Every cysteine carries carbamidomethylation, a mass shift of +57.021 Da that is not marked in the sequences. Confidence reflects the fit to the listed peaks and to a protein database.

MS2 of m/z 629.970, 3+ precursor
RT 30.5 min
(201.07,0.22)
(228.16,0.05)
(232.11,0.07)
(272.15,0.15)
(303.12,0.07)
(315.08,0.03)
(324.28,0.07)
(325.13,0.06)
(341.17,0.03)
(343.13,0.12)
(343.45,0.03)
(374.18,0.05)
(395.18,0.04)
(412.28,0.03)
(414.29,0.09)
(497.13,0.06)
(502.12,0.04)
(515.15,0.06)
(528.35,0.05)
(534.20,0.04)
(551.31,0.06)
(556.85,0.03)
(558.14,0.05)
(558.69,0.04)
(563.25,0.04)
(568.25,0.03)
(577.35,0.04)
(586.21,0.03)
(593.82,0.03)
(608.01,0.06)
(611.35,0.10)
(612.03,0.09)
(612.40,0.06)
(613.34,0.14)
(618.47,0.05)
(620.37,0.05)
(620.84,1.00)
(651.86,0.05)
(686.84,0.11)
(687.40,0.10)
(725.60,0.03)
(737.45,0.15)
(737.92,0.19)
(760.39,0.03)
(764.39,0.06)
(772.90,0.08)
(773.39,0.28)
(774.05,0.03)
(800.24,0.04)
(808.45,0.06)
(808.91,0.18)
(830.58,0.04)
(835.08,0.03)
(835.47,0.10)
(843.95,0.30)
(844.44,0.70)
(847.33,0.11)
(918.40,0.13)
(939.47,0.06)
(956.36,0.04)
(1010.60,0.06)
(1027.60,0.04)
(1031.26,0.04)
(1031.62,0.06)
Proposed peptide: AEAAATASVEDTGAN(+0.98)GAKPR 0.90
Modified residues: deamidation on N15 | Explained intensity: 37% | Backbone bonds with an ion: 6 of 19 | From protein: Uncharacterized protein (AB1Y20_018647, A0AB34JS23) | Position in protein: 156-175 | Observed mass: 1886.888 Da
Fragment assignments: 844.44 y18(2+), 773.39 y16(2+), 201.07 b2, 737.92 y15(2+), 808.91 y17(2+) or b18(2+), 272.15 y2 or b3, 343.13 b4, 835.47 y18-H2O(2+), 687.40 y14(2+), 414.29 b5, 515.15 b6, 651.86 y13(2+), 528.35 y5, 586.21 b7, 568.25 b7-H2O

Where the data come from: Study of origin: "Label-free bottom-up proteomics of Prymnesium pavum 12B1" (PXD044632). Species of origin: Prymnesium parvum. Sample conditions: strain: 12B1; material: lyophilized cell pellet; extract: tryptic peptides (urea/SDS lysate). Cleaved with trypsin. How were the spectra acquired? On Orbitrap Fusion, using CID. MS2 resolution: low (0.5 m/z tolerance).